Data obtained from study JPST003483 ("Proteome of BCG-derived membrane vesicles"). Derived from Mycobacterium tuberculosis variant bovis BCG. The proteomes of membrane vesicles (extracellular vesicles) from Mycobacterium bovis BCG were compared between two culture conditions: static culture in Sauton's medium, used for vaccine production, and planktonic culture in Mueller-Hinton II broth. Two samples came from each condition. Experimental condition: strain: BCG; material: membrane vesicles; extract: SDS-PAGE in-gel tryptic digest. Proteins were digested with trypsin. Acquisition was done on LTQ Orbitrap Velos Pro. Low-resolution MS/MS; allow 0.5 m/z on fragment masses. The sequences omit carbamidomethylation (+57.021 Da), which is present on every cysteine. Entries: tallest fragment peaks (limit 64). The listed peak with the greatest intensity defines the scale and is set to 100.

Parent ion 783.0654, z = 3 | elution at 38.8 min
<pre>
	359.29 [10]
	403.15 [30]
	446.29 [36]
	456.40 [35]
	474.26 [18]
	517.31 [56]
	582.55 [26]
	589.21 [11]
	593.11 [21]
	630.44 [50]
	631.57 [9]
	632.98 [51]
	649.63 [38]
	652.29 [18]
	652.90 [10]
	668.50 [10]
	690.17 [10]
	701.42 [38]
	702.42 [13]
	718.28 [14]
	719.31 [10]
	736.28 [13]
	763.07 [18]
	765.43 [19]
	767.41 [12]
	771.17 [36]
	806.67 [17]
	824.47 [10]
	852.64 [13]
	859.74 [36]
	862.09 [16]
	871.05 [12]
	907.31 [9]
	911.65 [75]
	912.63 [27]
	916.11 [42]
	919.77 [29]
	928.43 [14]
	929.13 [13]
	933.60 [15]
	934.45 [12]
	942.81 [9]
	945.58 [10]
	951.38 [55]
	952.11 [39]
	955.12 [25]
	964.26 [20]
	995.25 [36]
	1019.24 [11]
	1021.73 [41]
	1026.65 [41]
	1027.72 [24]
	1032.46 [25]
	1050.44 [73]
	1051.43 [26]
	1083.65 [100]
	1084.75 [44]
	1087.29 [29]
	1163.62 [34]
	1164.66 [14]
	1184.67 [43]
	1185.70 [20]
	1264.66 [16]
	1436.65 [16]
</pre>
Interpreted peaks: 359.29 [y(3)], 403.15 [b(3)-H2O], 446.29 [y(4)], 456.40 [y(9) 2+], 474.26 [b(4)-H2O], 517.31 [y(5)], 582.55 [b(11) 2+], 589.21 [b(5)-H2O], 593.11 [y(12) 2+], 630.44 [y(6)], 631.57 [y(6) isotope], 632.98 [b(12) 2+], 649.63 [y(13) 2+], 652.29 [b(13)-H2O 2+], 701.42 [y(7)], 702.42 [y(7) isotope], 718.28 [b(6)-H2O], 736.28 [b(6)], 763.07 [y(16) 2+], 767.41 [b(15) 2+], 806.67 [y(17) 2+], 859.74 [b(17) 2+], 862.09 [y(18)-H2O 2+], 871.05 [y(18) 2+], 911.65 [y(9)], 912.63 [y(9) isotope], 916.11 [b(18) 2+], 928.43 [y(19) 2+], 951.38 [b(9)], 955.12 [y(20)-H2O 2+], 964.26 [y(20) 2+], 995.25 [b(20) 2+], 1019.24 [y(21)-H2O 2+], 1021.73 [b(21)-H2O 2+], 1026.65 [y(10)], 1027.72 [y(10) isotope], 1032.46 [b(10)-H2O], 1050.44 [b(10)], 1051.43 [b(10) isotope], 1083.65 [y(11)], 1084.75 [y(11) isotope], 1087.29 [b(22) 2+], 1163.62 [b(11)], 1164.66 [b(11) isotope], 1184.67 [y(12)], 1185.70 [y(12) isotope], 1264.66 [b(12)], 1436.65 [b(14)]
Rank 1: EYQADESGAVLTGDPLALASALR
Conf.: 0.99
Molecular formula: C101H163N27O37; Theoretical neutral mass: 2346.1703 Da; Precursor mass error: +1.7 ppm; Cleavages seen: 18 of 22; Source protein: Protease HtpX homolog (htpX, P9WHS5); Protein positions: 206-228; Organism: Mycobacterium tuberculosis; Residues the ladder does not order: E1-Q3, G8-A9, A21-L22